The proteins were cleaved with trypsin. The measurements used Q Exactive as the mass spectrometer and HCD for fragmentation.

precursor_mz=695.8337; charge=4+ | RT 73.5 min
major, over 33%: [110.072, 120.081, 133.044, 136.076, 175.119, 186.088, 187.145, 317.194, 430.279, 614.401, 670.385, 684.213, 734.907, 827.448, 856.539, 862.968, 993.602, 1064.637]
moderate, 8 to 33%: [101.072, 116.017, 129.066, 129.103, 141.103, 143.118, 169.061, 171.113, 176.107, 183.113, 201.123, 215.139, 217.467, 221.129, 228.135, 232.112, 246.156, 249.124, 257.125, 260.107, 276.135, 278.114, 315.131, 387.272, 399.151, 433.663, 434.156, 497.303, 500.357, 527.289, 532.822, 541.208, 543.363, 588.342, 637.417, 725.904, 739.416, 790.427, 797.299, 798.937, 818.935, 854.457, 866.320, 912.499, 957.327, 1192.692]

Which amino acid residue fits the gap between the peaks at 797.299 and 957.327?
The two peaks differ by 160.028; this matches cysteine (C) with carbamidomethylation, residue mass 160.031.

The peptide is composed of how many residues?
The peptide is 23 residues long.

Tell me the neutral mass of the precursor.
2779.306 Da, which is the difference m/z − 1.00728 multiplied by 4.

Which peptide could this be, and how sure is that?
1) FTDC[Carbamidomethyl]C[Carbamidomethyl]LC[Carbamidomethyl]VAGQEFQAHK[GG]AILAAR	0.99

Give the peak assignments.
101.072 = Q immonium, 110.072 = H immonium, 120.081 = F immonium, 129.066 = int(AG), 133.044 = C(cam) immonium, 143.118 = int(VA-CO), 171.113 = int(VA), 175.119 = y(1), 186.088 = int(GQ), 221.129 = a(2), 228.135 = int(VAG), 232.112 = int(C[Carbamidomethyl]V-CO), 246.156 = y(2), 249.124 = b(2), 257.125 = int(AGQ), 260.107 = int(C[Carbamidomethyl]V), 276.135 = int(FQ), 315.131 = int(GQE), 317.194 = y(3), 430.279 = y(4), 434.156 = int(C[Carbamidomethyl]C[Carbamidomethyl]L), 497.303 = y(8)++, 532.822 = y(9)++, 543.363 = y(5), 588.342 = y(10)-NH3++, 614.401 = y(6), 670.385 = y(11)++, 684.213 = b(5), 725.904 = y(12)-H2O++, 734.907 = y(12)++, 790.427 = y(13)-NH3++, 797.299 = b(6), 798.937 = y(13)++, 818.935 = y(14)-NH3++, 827.448 = y(14)++, 854.457 = y(15)-NH3++, 856.539 = y(7), 862.968 = y(15)++, 912.499 = y(16)++, 957.327 = b(7), 993.602 = y(8), 1064.637 = y(9), 1192.692 = y(10)

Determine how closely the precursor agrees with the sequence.
Referenced to the computed m/z of 695.8321, the error is +2.3 ppm.